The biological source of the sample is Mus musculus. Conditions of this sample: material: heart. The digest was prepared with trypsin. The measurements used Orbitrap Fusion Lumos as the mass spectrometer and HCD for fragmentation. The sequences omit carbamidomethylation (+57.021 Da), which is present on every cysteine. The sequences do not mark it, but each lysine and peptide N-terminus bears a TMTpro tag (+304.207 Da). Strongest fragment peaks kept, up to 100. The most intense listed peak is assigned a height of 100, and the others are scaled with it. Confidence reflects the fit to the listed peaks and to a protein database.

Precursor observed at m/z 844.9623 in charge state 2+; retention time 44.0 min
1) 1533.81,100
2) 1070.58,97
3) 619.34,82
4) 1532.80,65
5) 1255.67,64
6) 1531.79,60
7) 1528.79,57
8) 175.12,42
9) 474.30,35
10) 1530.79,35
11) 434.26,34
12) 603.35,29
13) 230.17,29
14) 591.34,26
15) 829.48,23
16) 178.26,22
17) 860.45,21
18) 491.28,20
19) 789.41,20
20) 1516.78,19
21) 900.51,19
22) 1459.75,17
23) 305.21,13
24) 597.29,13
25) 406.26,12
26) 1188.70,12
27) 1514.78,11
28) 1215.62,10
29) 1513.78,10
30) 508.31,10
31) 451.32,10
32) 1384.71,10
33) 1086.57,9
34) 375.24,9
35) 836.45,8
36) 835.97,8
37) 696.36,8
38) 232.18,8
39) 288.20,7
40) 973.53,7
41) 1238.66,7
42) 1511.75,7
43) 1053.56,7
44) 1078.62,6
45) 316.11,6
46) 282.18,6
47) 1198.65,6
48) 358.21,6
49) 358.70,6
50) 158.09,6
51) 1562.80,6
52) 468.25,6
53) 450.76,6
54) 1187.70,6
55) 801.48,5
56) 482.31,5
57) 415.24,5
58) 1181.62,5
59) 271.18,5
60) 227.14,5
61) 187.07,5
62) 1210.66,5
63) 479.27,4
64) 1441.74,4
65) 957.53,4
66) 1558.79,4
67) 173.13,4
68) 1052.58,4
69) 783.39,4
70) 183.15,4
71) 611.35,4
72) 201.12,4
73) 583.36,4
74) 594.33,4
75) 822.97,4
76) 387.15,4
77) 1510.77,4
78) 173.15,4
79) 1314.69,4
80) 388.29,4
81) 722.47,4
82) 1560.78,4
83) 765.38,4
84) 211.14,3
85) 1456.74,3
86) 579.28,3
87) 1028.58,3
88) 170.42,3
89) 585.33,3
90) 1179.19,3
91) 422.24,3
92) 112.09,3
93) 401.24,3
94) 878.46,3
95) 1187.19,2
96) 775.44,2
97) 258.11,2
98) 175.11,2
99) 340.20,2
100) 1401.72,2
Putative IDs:
  EGQPLAGEEVSIR (0.99)
Modifications: only the fixed ones | Chemical formula: C66[13C]7H122N18[15N]2O25 | Calculated mass: 1687.9066 Da | Explained intensity: 52% | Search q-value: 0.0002 | Taxon: Mus musculus | Neutral mass: 1687.910 Da | Order not shown by the fragments: none
Peaks accounted for:
| m/z | ion |
|---|---|
| 175.12 | y1 |
| 288.20 | y2 |
| 375.24 | y3 |
| 474.30 | y4 |
| 603.35 | y5 |
| 789.41 | y7 |
| 860.45 | y8 |
| 973.53 | y9 |
| 1070.58 | y10 |
| 1198.65 | y11 |
| 1255.67 | y12 |
| 434.26 | b1 |
| 491.28 | b2 |
| 619.34 | b3 |
| 829.48 | b5 |
| 900.51 | b6 |
| 957.53 | b7 |
| 1086.57 | b8 |
| 1215.62 | b9 |
| 1314.69 | b10 |
| 1401.72 | b11 |
| 158.09 | y1-NH3 |
| 271.18 | y2-NH3 |
| 358.21 | y3-NH3 |
| 585.33 | y5-H2O |
| 1052.58 | y10-H2O |
| 1053.56 | y10-NH3 |
| 1181.62 | y11-NH3 |
| 406.26 | a1 |
| 591.34 | a3 |
| 801.48 | a5 |
| 836.45 | parent-NH3²⁺ |
| 173.13 | int(SI-CO) |
| 183.15 | int(PL-CO) |
| 187.07 | int(GE) |
| 201.12 | int(SI) |
| 211.14 | int(PL) |
| 258.11 | int(AGE) |
| 282.18 | int(PLA) |
| 316.11 | int(GEE) |
| 387.15 | int(AGEE) |
| 468.25 | int(PLAGE) |
| 597.29 | int(PLAGEE) |
| 112.09 | imm. R-NH3 |
| 305.21 | intact tag |